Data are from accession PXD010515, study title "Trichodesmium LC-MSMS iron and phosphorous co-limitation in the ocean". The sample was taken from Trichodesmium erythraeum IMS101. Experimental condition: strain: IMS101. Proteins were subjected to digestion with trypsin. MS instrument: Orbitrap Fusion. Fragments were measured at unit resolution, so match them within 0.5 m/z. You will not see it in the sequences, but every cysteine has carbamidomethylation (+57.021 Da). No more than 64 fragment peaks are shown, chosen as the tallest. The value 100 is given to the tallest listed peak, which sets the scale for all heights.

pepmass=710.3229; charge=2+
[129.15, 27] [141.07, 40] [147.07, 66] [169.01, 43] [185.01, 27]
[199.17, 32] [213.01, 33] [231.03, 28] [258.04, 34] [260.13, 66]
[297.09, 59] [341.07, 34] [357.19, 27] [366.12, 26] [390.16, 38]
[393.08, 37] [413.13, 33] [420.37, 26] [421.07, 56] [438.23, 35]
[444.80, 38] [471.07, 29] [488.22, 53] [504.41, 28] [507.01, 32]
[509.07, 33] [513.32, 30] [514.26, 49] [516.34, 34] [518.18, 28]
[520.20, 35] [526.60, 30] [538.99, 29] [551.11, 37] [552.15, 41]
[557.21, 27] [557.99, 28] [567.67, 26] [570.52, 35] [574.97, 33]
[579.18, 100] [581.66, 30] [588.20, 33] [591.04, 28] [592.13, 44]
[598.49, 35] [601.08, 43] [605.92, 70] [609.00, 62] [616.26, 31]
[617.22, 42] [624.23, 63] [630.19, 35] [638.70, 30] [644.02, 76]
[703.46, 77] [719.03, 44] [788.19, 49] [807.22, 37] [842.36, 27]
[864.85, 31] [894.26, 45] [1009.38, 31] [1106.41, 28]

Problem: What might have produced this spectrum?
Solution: [Gln->pyro-Glu]-QGQNDDYQEVIK (high, 99%)

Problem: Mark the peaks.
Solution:
147.07: y1
260.13: y2
297.09: b3
488.22: y4
894.26: y7
169.01: b2
141.07: a2
390.16: y6^2
393.08: b4-H2O
509.07: b5-NH3
616.26: y5
1009.38: y8
1106.41: y9-NH3
129.15: y1-H2O

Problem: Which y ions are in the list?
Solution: y1, y2, y4, y5, y6, y7 and y8.

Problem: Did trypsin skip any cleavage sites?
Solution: None.

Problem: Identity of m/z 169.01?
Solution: m/z: 169.01 | Ion: b2 | Description: the first 2 residues (QG), charge 1+